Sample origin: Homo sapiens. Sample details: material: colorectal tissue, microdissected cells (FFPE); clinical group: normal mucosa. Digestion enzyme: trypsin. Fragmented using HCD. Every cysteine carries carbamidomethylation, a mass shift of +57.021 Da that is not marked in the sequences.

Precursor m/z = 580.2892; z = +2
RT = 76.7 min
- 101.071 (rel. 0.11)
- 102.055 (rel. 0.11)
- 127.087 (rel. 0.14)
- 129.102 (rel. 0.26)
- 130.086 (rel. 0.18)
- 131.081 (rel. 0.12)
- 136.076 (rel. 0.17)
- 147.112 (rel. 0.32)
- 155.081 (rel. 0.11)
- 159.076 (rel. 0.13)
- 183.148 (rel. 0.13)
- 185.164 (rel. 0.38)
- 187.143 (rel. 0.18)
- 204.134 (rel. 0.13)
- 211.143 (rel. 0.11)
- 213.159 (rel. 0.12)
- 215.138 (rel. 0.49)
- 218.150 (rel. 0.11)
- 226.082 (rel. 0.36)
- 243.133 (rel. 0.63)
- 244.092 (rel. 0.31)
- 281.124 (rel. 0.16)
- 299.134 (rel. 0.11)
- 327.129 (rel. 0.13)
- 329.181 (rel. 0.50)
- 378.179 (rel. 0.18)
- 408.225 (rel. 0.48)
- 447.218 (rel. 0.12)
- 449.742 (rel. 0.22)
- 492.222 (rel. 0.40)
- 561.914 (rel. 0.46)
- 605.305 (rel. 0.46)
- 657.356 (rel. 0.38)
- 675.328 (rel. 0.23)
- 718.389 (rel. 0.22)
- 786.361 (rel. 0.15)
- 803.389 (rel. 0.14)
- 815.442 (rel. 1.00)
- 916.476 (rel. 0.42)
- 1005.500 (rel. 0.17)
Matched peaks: [(147.112, "y1 +K"), (218.150, "y2 +A"), (378.179, "y3 +C"), (492.222, "y4 +N"), (605.305, "y5 +L"), (718.389, "y6 +L"), (815.442, "y7 +P"), (408.225, "y7²⁺"), (244.092, "b2 +EN"), (129.102, "y1-H2O"), (130.086, "y1-NH3"), (449.742, "y8-H2O²⁺"), (226.082, "b2-H2O"), (327.129, "b3-H2O"), (102.055, "a1"), (183.148, "int PL-CO"), (211.143, "int PL")]
Best match: ENTPLLNCAK
ID confidence: 0.99
Modified residues: only the fixed ones | Share of listed intensity explained: 47% | Bonds covered: 8 of 9 | Source protein: Ephrin-B2 (EFNB2, P52799) | Protein positions: 94-103 | Organism: Homo sapiens | Measured neutral mass: 1158.564 Da
Probably mixed in: IEIQEVNEGK/2 at m/z 579.80, with y2 204.134, b2 243.133, y4 447.218, y6 675.328, y7 803.389, y8 916.476